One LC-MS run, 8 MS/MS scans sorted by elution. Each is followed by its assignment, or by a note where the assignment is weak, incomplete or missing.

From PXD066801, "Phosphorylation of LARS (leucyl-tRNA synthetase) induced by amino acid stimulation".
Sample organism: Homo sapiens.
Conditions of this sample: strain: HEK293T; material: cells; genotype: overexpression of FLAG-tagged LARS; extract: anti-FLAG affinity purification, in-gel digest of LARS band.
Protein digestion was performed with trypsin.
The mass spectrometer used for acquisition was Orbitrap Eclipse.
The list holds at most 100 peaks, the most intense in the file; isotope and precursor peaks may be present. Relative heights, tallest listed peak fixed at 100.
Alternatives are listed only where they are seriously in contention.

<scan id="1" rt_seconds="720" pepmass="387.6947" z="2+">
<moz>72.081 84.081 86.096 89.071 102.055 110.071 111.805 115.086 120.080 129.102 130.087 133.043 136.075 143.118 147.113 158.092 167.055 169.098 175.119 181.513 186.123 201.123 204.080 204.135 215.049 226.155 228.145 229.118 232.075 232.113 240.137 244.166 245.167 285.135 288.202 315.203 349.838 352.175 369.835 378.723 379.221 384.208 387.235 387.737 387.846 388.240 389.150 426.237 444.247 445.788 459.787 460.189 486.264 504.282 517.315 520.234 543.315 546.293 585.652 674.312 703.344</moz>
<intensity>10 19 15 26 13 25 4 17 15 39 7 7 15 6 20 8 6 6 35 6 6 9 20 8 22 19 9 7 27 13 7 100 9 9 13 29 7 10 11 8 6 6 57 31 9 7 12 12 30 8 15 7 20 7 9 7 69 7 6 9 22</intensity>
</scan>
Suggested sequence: AC[Carbamidomethyl]VEAPK (almost certain)
PTMs: carbamidomethylation on C2
Theoretical neutral mass: 773.3742 Da
Cleavages seen: 6 of 6
Source protein: Phosphoribosylformylglycinamidine synthase (PFAS, O15067)
Explained peaks: 72.081 V immonium, 84.081 K-NH3 immonium, 102.055 E immonium, 129.102 y1-H2O, 130.087 y1-NH3, 133.043 C(cam) immonium, 147.113 y1, 169.098 int AP, 201.123 int VE-CO, 204.080 a2, 226.155 y2-H2O, 229.118 int VE, 232.075 b2, 244.166 y2, 245.167 y2+i, 315.203 y3, 352.175 y6²⁺, 389.150 int C[Carbamidomethyl]VE, 426.237 y4-H2O, 444.247 y4, 460.189 b4, 543.315 y5, 703.344 y6

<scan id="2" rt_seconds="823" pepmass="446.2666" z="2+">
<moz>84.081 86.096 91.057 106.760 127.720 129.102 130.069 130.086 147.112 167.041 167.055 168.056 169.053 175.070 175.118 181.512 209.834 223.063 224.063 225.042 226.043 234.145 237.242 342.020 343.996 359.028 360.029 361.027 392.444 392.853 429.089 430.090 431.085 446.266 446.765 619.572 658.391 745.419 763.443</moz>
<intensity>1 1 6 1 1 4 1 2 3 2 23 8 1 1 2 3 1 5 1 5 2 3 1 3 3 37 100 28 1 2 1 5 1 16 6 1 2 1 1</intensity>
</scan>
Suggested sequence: KKNSLSSK (about even) or KKNSISSK (about even)
These differ only by I and L, which have the same mass.
Explained peaks (top candidate): 84.081 K-NH3 immonium, 86.096 L/I immonium, 129.102 y1-H2O, 130.086 y1-NH3, 147.112 y1, 234.145 y2, 446.266 prec²⁺, 446.765 prec²⁺+i, 658.391 b6, 745.419 b7

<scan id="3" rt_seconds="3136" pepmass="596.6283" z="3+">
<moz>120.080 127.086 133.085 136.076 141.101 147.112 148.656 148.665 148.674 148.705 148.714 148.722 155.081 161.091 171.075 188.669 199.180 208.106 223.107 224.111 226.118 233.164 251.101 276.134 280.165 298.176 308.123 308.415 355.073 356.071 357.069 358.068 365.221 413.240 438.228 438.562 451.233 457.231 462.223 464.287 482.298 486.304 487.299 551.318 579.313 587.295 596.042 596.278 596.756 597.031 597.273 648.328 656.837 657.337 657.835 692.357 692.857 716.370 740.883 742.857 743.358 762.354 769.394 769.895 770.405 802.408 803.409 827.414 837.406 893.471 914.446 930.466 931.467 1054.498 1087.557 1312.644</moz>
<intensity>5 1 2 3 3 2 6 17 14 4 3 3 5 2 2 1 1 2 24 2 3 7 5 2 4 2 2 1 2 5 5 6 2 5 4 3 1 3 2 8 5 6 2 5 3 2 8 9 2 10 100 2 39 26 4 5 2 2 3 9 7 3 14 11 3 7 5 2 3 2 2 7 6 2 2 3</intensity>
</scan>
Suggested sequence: SYGPAPGAGHVQDYGALK (highly likely)
PTMs: none
Theoretical neutral mass: 1786.8638 Da
Cleavages seen: 8 of 17
Source protein: Isoform 2 of Aminoacyl tRNA synthase complex-interacting multifunctional protein 2 (AIMP2, Q13155-2)
Explained peaks: 136.076 Y immonium, 147.112 y1, 223.107 a2, 224.111 a2+i, 226.118 int GPA, 251.101 b2, 308.123 b3, 438.228 y8-H2O²⁺, 551.318 y5, 648.328 y6-H2O, 656.837 y13²⁺, 657.337 y13²⁺+i, 657.835 y13²⁺+2i, 692.357 y14²⁺, 692.857 y14²⁺+i, 740.883 y15²⁺, 769.394 y16²⁺, 769.895 y16²⁺+i, 893.471 y8, 1087.557 y10, 1312.644 y13

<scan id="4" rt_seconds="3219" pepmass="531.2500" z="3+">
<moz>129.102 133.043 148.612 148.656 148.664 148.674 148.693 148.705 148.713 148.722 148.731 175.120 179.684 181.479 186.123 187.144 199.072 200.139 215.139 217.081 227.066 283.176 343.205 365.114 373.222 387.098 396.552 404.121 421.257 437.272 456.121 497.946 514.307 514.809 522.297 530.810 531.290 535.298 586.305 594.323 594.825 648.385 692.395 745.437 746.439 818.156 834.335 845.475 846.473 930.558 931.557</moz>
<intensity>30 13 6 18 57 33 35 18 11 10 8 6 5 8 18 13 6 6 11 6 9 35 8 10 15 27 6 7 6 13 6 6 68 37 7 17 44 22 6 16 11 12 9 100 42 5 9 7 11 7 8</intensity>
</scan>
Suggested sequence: EDC[Carbamidomethyl]C[Carbamidomethyl]PGKPLNVFR (almost certain)
PTMs: carbamidomethylation on C3 and carbamidomethylation on C4
Theoretical neutral mass: 1590.7283 Da
Cleavages seen: 9 of 12
Source protein: Leucine--tRNA ligase, cytoplasmic (LARS1, Q9P2J5)
Explained peaks: 133.043 C(cam) immonium, 175.120 y1, 186.123 int GK, 217.081 a2, 227.066 b2-H2O, 283.176 int PGK, 373.222 y6²⁺, 387.098 b3-H2O, 396.552 y10³⁺, 421.257 y3, 437.272 y7²⁺, 514.307 y9²⁺, 514.809 y9²⁺+i, 535.298 y4, 594.323 y10²⁺, 594.825 y10²⁺+i, 648.385 y5, 745.437 y6, 746.439 y6+i, 930.558 y8, 931.557 y8+i

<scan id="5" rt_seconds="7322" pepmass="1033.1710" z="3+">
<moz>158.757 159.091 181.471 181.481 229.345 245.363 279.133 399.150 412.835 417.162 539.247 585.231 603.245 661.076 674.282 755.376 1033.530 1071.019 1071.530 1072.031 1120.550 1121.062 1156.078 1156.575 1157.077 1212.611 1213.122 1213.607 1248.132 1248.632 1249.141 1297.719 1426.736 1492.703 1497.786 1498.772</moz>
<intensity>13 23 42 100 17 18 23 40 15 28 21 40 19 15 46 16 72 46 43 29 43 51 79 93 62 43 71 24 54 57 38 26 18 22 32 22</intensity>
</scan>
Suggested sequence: [Acetyl]-ATDSWALAVDEQEAAAESLSNLHLKEEK (highly likely)
PTMs: acetylation on the N-terminus
Theoretical neutral mass: 3096.4888 Da
Cleavages seen: 10 of 27
Source protein: ATP-dependent RNA helicase DDX19B (DDX19B, Q9UMR2)
Explained peaks: 159.091 W immonium, 399.150 b4-H2O, 417.162 b4, 585.231 b5-H2O, 603.245 b5, 674.282 b6, 1071.019 y19²⁺, 1120.550 y20²⁺, 1156.078 y21²⁺, 1156.575 y21²⁺+i, 1157.077 y21²⁺+2i, 1212.611 y22²⁺, 1213.122 y22²⁺+i, 1248.132 y23²⁺, 1248.632 y23²⁺+i, 1249.141 y23²⁺+2i, 1297.719 y11, 1426.736 y12, 1492.703 y27²⁺, 1497.786 y13

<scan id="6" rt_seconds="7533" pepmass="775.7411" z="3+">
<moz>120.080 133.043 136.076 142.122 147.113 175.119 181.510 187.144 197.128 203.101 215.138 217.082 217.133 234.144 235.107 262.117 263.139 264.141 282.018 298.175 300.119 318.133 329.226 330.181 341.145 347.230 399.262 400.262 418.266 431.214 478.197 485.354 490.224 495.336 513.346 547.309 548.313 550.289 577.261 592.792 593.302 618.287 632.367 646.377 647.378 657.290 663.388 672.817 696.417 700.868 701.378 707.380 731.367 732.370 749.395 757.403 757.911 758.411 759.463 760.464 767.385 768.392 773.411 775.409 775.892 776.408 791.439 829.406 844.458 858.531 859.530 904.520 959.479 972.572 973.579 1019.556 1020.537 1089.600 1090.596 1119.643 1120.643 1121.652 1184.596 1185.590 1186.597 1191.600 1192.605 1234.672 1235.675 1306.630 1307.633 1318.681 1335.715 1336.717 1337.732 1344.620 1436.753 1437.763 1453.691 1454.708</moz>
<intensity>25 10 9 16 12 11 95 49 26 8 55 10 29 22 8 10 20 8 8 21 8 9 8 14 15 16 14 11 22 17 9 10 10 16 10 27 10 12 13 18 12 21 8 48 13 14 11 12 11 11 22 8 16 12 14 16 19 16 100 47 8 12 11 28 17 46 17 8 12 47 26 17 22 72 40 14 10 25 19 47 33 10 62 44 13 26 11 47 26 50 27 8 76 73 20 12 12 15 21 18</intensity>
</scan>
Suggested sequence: QLVEIILTAC[Carbamidomethyl]PQDLIQAEDR (highly likely)
PTMs: carbamidomethylation on C10
Theoretical neutral mass: 2324.2046 Da
Cleavages seen: 9 of 19
Source protein: Nuclear pore complex protein Nup205 (NUP205, Q92621)
Explained peaks: 133.043 C(cam) immonium, 175.119 y1, 490.224 y4, 592.792 y10²⁺, 618.287 y5, 672.817 y11²⁺, 696.417 b6, 731.367 y6, 732.370 y6+i, 844.458 y7, 959.479 y8, 1184.596 y10, 1185.590 y10+i, 1186.597 y10+2i, 1344.620 y11
Apparently also in the isolation window: LTTDFNVIVEALSK, 2+, precursor 775.42. Ions: 147.113 y1, 215.138 b2, 234.144 y2, 347.230 y3, 418.266 y4, 431.214 b4, 547.309 y5, 646.377 y6, 759.463 y7, 858.531 y8, 972.572 y9, 1119.643 y10, 1234.672 y11, 1335.715 y12

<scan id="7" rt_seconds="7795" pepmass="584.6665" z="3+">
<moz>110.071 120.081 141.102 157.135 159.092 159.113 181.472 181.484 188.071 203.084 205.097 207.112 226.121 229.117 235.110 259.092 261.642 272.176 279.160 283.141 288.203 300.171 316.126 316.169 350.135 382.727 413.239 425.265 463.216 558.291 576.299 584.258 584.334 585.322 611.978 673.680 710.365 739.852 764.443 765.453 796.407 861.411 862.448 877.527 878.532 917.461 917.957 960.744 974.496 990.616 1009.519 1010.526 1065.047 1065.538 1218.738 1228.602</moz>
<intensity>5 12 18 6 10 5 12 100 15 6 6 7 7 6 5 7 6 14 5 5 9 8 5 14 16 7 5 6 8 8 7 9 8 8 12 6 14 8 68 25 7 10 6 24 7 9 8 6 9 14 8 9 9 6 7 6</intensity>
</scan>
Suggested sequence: IWSFDLLLPLHELR (highly likely)
PTMs: none
Theoretical neutral mass: 1750.9770 Da
Cleavages seen: 6 of 13
Source protein: Apoptotic protease-activating factor 1 (APAF1, O14727)
Explained peaks: 110.071 H immonium, 120.081 F immonium, 159.092 W immonium, 272.176 a2, 288.203 y2, 300.171 b2, 350.135 int SFD, 382.727 y6²⁺, 463.216 int SFDL, 764.443 y6, 765.453 y6+i, 877.527 y7, 878.532 y7+i, 990.616 y8, 1218.738 y10

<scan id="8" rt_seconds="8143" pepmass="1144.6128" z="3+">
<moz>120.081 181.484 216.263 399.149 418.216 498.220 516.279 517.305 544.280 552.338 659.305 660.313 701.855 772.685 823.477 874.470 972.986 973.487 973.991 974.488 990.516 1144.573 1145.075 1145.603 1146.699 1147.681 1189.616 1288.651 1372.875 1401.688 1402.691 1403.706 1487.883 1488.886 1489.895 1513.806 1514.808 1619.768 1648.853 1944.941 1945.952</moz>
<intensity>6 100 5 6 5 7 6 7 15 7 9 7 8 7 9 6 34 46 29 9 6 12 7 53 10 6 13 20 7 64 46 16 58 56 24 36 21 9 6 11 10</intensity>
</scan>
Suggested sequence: LERPLVDLPLLLDPPSYVPDTVDLTDDALAR (highly likely)
PTMs: none
Theoretical neutral mass: 3430.8236 Da
Cleavages seen: 8 of 30
Source protein: 4'-phosphopantetheine phosphatase (PANK4, Q9NVE7)
Explained peaks: 517.305 b9²⁺, 544.280 int PPSYV, 659.305 int PSYVPD, 660.313 int PSYVPD+i, 823.477 b7, 874.470 y8, 972.986 y18²⁺, 973.487 y18²⁺+i, 973.991 y18²⁺+2i, 974.488 y18²⁺+3i, 1146.699 b10, 1189.616 y11, 1372.875 b12, 1401.688 y13, 1402.691 y13+i, 1403.706 y13+2i, 1487.883 b13, 1488.886 b13+i, 1489.895 b13+2i, 1944.941 y18, 1945.952 y18+i